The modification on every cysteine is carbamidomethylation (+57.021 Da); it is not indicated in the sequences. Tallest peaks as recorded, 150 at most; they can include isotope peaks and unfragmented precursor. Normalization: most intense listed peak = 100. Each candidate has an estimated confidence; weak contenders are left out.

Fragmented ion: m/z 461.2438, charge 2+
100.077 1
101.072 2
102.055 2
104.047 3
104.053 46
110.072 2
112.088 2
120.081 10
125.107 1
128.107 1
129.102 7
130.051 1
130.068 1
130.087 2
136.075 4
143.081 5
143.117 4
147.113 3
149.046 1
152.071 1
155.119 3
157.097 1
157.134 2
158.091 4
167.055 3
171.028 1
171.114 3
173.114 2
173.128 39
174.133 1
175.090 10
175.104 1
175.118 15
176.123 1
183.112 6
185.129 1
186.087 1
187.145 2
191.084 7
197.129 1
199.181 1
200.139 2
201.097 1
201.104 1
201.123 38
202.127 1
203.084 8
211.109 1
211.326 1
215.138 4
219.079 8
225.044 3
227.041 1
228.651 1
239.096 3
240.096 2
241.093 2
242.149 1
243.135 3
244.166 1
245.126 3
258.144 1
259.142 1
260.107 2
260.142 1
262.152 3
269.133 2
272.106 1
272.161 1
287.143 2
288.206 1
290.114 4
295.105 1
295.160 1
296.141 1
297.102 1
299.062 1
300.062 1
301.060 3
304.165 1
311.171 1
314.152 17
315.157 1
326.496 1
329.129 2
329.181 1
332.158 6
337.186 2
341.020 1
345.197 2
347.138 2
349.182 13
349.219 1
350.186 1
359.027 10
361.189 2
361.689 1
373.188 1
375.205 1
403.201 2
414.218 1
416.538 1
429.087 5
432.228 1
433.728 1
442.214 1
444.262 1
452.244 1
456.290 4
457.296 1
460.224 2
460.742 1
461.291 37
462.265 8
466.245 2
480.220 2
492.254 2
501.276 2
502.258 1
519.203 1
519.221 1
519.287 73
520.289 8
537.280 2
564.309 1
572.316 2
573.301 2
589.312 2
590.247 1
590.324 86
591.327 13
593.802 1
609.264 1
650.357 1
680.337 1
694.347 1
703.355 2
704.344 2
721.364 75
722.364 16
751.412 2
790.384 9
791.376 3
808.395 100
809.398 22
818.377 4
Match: ISMAGLSSR, very strong
Formula: C37H68N12O13S
Error: -2.1 ppm
Bonds covered: 7 of 8
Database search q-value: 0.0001
Observed mass: 920.473 Da
Ion assignments:
175.118	y1
262.152	y2
349.182	y3
519.287	y5
590.324	y6
721.364	y7
361.189	y7++
808.395	y8
201.123	b2
403.201	b4
573.301	b6
158.091	y1-NH3
245.126	y2-NH3
501.276	y5-H2O
502.258	y5-NH3
572.316	y6-H2O
703.355	y7-H2O
790.384	y8-H2O
791.376	y8-NH3
183.112	b2-H2O
314.152	b3-H2O
442.214	b5-H2O
173.128	a2
304.165	a3
375.205	a4
143.117	int(GL-CO)
171.114	int(GL)
175.090	int(MA-CO)
191.084	int(SM-CO)
203.084	int(MA)
219.079	int(SM)
242.149	int(AGL)
258.144	int(GLS)
260.107	int(MAG)
272.106	int(SMA-H2O)
290.114	int(SMA)
329.181	int(AGLS)
347.138	int(SMAG)
373.188	int(MAGL)
104.053	immonium M
112.088	immonium R-NH3
174.133	a2 M+1
176.123	y1 M+1
202.127	b2 M+1
315.157	b3-H2O M+1
350.186	y3 M+1
361.689	y7++ M+1
520.289	y5 M+1
591.327	y6 M+1
722.364	y7 M+1
809.398	y8 M+1

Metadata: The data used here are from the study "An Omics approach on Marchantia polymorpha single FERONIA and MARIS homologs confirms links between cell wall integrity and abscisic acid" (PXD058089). The sample comes from Marchantia polymorpha. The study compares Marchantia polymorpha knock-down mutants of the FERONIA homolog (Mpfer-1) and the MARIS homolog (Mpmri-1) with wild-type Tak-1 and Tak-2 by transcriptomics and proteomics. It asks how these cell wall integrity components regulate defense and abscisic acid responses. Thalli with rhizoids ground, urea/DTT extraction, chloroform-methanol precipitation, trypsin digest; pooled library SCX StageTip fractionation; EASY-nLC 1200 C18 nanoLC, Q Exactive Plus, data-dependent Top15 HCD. Conditions of this sample: run type: fraction series; material: thallus with rhizoids; pooled conditions: Tak-1, Tak-2, Mpfer-1, Mpmri-1; extract: strong cation exchange fractionation; fraction: SCX fraction 8. The peptides come from proteins digested with trypsin. These are HCD spectra acquired on Q Exactive Plus.